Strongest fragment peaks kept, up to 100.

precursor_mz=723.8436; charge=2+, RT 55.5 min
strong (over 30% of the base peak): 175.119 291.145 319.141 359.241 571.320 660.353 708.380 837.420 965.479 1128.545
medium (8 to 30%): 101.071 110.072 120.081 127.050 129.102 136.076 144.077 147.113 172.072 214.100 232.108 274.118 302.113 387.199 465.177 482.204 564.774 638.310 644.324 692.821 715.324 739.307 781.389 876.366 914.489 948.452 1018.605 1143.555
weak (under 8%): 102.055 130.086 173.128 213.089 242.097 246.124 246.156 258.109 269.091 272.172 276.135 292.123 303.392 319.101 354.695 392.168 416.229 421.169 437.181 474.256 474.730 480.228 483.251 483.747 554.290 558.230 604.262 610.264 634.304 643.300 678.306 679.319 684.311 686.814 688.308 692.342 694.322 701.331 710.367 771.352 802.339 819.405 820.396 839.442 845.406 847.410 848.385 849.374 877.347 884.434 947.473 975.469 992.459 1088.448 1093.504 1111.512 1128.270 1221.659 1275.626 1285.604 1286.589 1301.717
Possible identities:
* [+57.0215]-NFYQEHPDLAR | 85%
Error: +2.7 ppm
Explained intensity: 67%
Bond coverage: 9 of 10
Source protein: Probable ATP-dependent RNA helicase DDX5 (DDX5, P17844)
Position in protein: 57-67
Taxon: Homo sapiens
Ions assigned: 101.071 is imm. Q; 102.055 is imm. E; 110.072 is imm. H; 120.081 is imm. F; 136.076 is imm. Y; 144.077 is a1; 172.072 is b1; 175.119 is y1; 213.089 is int. PD; 246.156 is y2; 258.109 is int. QE; 291.145 is a2; 302.113 is b2-NH3; 319.141 is b2; 354.695 is y6(2+); 359.241 is y3; 465.177 is b3-NH3; 474.730 is y8-NH3(2+); 482.204 is b3; 554.290 is y5-NH3; 558.230 is int. YQEH; 564.774 is y9(2+); 571.320 is y5; 610.264 is b4; 638.310 is y10(2+); 708.380 is y6; 715.324 is precursor-NH3(2+); 739.307 is b5; 819.405 is y7-H2O; 820.396 is y7-NH3; 837.420 is y7; 876.366 is b6; 947.473 is y8-H2O; 948.452 is y8-NH3; 965.479 is y8; 1088.448 is b8; 1111.512 is y9-NH3; 1128.545 is y9; 1275.626 is y10

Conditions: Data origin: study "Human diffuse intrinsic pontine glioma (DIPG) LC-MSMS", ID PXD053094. Sample organism: Homo sapiens. Conditions of this sample: material: anti-Flag immunoprecipitate from whole-cell lysate; extract: Flag affinity pull-down, SDS-PAGE gel bands. Digestion protease: trypsin. Precursors were fragmented using HCD; instrument: Q Exactive HF.